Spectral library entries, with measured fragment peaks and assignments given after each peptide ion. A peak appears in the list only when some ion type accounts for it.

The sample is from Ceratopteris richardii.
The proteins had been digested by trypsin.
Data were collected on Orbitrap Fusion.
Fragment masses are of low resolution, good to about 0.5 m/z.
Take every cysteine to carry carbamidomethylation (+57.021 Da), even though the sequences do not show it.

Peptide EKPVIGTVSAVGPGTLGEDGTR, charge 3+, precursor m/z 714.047
240.08 / 0.06 b2-H2O
333.24 / 0.06 y3
448.14 / 0.07 y4
454.32 / 0.05 b4
501.88 / 1.00 y10++
521.22 / 0.08 y11-H2O++
530.32 / 0.98 y11++
532.34 / 0.08 b11-H2O++
541.31 / 0.10 b11++
560.89 / 0.23 b12-H2O++
567.32 / 0.10 b5
569.93 / 0.20 b12++
577.28 / 0.11 y5
579.94 / 0.19 y12++
615.36 / 0.07 y13++
624.22 / 0.04 b6
634.25 / 0.91 y6
635.34 / 0.20 y6 13C
658.91 / 0.07 y14++
688.50 / 0.13 b15-H2O++
697.61 / 0.15 b15++
745.07 / 0.27 b16-H2O++
747.32 / 0.26 y7
748.27 / 0.08 y7 13C
754.06 / 0.17 b16++
782.49 / 0.11 b17++
787.63 / 0.08 y17++
806.42 / 0.06 b8-H2O
824.40 / 0.10 b8
825.44 / 0.07 b8 13C
844.16 / 0.12 y18++
848.28 / 0.15 y8
904.48 / 0.04 b19++
905.33 / 0.11 y9
933.22 / 0.22 b20++ or y20-H2O++
942.19 / 0.15 y20++
964.48 / 0.11 b10-H2O
982.53 / 0.18 b10
984.38 / 0.12 y10-H2O
1002.41 / 0.81 y10
1003.33 / 0.36 y10 13C
1041.40 / 0.07 y11-H2O
1059.43 / 0.73 y11
1060.40 / 0.34 y11 13C
1063.50 / 0.16 b11-H2O
1081.49 / 0.33 b11
1082.52 / 0.20 b11 13C
1138.54 / 0.41 b12
1139.62 / 0.17 b12 13C
1158.48 / 0.10 y12
1159.54 / 0.06 y12 13C
Match probability: 0.99

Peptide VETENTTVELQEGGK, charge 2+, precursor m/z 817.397
260.96 / 0.12 y3
518.12 / 0.17 y5
653.15 / 0.22 y12++
703.66 / 0.16 y13++
760.71 / 1.00 y7
761.54 / 0.23 y7 13C
775.36 / 0.14 b7
960.55 / 0.58 y9
1061.70 / 0.30 y10
1099.66 / 0.12 b10-NH3
1175.59 / 0.22 y11
1304.68 / 0.47 y12
1305.63 / 0.15 y12 13C
1487.57 / 0.18 b14
1488.60 / 0.14 b14 13C
Match probability: 0.99

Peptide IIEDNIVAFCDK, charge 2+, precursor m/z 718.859
227.18 / 0.06 b2
422.17 / 0.39 y3
423.22 / 0.06 y3 13C
568.22 / 0.11 b5-NH3
569.22 / 0.61 y4
570.27 / 0.20 y4 13C
585.20 / 0.14 b5
586.40 / 0.06 b5 13C
640.23 / 0.91 y5
641.27 / 0.29 y5 13C
670.39 / 0.06 a6
681.30 / 0.25 b6-NH3
682.23 / 0.06 b6-NH3 13C
698.28 / 0.39 b6
699.37 / 0.20 b6 13C
709.47 / 0.67 p-H2O++
739.29 / 0.97 y6
740.30 / 0.31 y6 13C
780.29 / 0.15 b7-NH3
797.35 / 0.29 b7
798.47 / 0.12 b7 13C
851.40 / 0.10 b8-NH3
852.40 / 0.25 y7
853.43 / 0.12 y7 13C
868.47 / 0.24 b8
966.51 / 0.19 y8
967.46 / 0.05 y8 13C
998.47 / 0.09 b9-NH3
1015.49 / 0.28 b9
1016.46 / 0.17 b9 13C
1081.48 / 0.33 y9
1082.43 / 0.16 y9 13C
1193.46 / 0.06 y10-NH3
1210.48 / 1.00 y10
1211.49 / 0.55 y10 13C
Match probability: 0.99

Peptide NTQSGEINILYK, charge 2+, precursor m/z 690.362
310.17 / 0.06 y2
423.20 / 0.10 y3
574.02 / 0.14 y10-H2O++
582.76 / 0.13 y10++
617.29 / 0.06 b6
624.53 / 0.13 y11-H2O++
633.49 / 0.08 y11++
650.41 / 0.11 y5
681.52 / 1.00 p-H2O++
712.40 / 0.06 b7-H2O
763.49 / 0.14 y6
764.47 / 0.08 y6 13C
892.58 / 0.05 y7
949.47 / 0.17 y8
950.55 / 0.05 y8 13C
957.52 / 0.06 b9
1036.57 / 0.25 y9
1037.52 / 0.10 y9 13C
1052.46 / 0.04 b10-H2O
1070.48 / 0.06 b10
1071.52 / 0.05 b10 13C
1164.65 / 0.16 y10
1233.66 / 0.05 b11
Match probability: 0.99